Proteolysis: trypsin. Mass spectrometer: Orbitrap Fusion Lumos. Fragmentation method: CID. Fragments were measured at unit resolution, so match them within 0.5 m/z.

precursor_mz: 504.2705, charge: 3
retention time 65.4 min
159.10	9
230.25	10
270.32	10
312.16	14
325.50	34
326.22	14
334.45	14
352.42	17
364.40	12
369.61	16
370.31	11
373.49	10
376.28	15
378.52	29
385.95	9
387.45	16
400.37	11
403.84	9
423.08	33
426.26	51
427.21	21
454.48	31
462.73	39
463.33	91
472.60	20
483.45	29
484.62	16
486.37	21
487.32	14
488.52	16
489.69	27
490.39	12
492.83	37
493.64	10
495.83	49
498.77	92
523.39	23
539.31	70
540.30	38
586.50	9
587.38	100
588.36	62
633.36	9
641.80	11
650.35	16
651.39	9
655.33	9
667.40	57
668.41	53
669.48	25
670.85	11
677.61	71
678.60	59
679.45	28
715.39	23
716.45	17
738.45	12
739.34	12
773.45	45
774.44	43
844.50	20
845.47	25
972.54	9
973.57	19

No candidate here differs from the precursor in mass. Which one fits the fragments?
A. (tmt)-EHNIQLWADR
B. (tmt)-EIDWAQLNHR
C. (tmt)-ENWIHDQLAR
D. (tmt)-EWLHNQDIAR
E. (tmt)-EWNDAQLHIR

(tmt)-EIDWAQLNHR, choice B. The matched b and y ions number 3 for A, 15 for B, 6 for C, 5 for D and 7 for E.

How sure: secure
Marked peaks:
- 312.16: y2
- 426.26: y3
- 539.31: y4
- 270.32: y4(2+)
- 667.40: y5
- 334.45: y5(2+)
- 738.45: y6
- 462.73: y7(2+)
- 587.38: b3
- 773.45: b4
- 844.50: b5
- 423.08: b5(2+)
- 972.54: b6
- 650.35: y5-NH3
- 159.10: imm(W)